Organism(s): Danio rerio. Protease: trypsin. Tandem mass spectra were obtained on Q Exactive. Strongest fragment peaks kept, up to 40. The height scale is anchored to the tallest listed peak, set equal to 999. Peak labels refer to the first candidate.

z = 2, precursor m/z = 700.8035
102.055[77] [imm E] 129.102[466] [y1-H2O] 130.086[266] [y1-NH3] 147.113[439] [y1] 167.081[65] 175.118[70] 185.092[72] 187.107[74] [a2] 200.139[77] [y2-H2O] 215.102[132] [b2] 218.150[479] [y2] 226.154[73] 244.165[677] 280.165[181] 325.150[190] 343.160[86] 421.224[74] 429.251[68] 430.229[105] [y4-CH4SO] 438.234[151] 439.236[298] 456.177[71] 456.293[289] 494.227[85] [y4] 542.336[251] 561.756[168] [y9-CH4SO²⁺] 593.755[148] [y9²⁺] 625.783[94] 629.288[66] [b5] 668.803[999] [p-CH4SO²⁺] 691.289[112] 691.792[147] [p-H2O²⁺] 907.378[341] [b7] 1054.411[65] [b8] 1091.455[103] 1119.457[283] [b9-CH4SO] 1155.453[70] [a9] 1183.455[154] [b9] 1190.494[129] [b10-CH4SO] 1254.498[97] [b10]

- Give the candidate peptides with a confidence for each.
  1. VDEERYDM[+15.9949]EAK, very high

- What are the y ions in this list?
  y1, y2, y4 and y9.